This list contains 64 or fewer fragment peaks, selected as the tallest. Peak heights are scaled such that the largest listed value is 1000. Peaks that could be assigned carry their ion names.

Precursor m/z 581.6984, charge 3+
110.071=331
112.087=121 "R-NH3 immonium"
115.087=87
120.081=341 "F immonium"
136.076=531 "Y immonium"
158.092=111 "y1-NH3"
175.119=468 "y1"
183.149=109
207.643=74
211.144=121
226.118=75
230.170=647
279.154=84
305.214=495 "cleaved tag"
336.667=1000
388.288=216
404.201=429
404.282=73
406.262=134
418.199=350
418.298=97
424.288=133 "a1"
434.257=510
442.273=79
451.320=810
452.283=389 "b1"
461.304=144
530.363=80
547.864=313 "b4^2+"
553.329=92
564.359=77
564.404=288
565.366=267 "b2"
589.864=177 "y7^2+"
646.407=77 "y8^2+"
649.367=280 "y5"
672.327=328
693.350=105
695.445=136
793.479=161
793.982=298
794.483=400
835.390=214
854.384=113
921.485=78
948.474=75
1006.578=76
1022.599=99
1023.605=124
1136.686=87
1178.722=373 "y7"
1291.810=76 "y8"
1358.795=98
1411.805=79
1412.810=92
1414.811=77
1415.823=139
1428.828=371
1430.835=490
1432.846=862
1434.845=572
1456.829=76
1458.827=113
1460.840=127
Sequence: (tmtpro)-FLPK(tmtpro)PLYTR, fairly confident
Modifications: a TMTpro tag on the N-terminus and a TMTpro tag on K4; Molecular formula: C72[13C]14H137N15[15N]4O18; Calculated monoisotopic mass: 1742.0740 Da; Precursor mass error: -0.4 ppm; Intensity explained: 27%; Bond coverage: 4 of 8; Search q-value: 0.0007; From protein: Glutathione S-transferase Mu 4 (GSTM4, Q03013); Position in protein: 203-211; Organism: Homo sapiens; Precursor neutral mass: 1742.073 Da; Residues the ladder does not order: P3-K4, P5-T8

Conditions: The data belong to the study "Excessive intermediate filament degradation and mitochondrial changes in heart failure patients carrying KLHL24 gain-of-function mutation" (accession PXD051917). The sample analysed here came from Homo sapiens. Digestion of the proteins employed trypsin. MS2 spectra: HCD, acquired on Orbitrap Exploris 480.